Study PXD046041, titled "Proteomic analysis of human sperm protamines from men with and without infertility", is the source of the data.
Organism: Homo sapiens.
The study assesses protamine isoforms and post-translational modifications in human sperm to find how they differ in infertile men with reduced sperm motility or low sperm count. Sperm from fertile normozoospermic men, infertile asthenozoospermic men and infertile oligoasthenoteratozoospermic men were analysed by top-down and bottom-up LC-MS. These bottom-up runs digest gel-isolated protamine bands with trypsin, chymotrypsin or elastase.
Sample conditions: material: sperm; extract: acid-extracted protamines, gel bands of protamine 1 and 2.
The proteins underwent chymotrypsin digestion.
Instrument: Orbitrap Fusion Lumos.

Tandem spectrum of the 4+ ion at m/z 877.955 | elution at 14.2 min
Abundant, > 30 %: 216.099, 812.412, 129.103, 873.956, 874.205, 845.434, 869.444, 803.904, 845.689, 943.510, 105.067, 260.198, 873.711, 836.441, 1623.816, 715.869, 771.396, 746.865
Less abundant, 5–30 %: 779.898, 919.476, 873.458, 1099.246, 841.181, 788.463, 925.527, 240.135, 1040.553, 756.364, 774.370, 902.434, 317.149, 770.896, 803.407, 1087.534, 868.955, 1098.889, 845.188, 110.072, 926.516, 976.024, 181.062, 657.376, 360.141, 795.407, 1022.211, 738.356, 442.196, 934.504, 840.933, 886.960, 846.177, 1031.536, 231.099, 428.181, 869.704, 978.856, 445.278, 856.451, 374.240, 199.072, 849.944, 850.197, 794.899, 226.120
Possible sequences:
  SQTEEKAQGKSQKQITIPSQEQEHSQKANKI	0.99
PTMs: none
Chemical formula: C146H246N46O54
Explained intensity: 65%
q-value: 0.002
From protein: Semenogelin-1 (SEMG1, P04279)
Precursor neutral mass: 3507.791 Da
Residues whose order the peaks leave open: S1-Q2, K6-A7, G9-K10, S11-K13, P18-E23, S25-K27, K30-I31
Assigned peaks: 110.072 H immonium, 199.072 b(2)-NH3+, 216.099 b(2)+, 231.099 int. TE, 260.198 y(2)+, 317.149 b(3)+, 360.141 int. TEE, 374.240 y(3)+, 428.181 b(4)-H2O+, 442.196 int. PSQE, 445.278 y(4)+, 715.869 b(13)++, 756.364 b(7)-H2O+, 770.896 b(14)-H2O++, 771.396 b(14)-NH3++, 774.370 b(7)+, 779.898 b(14)++, 788.463 y(7)+, 803.407 y(14)-H2O++, 803.904 y(14)-NH3++, 812.412 y(14)++, 836.441 b(15)++, 868.955 y(15)++, 873.458 parent-H2O++++, 873.711 parent-NH3++++, 873.956 parent-NH3++++ M+1, 874.205 parent-NH3++++ M+2, 886.960 b(16)++, 902.434 b(8)+, 919.476 y(16)++, 925.527 y(8)+, 926.516 y(8)+ M+1, 934.504 b(17)-H2O++, 943.510 b(17)++, 976.024 y(17)++, 978.856 y(26)+++, 1031.536 y(18)-NH3++, 1087.534 b(10)+, 1623.816 y(14)+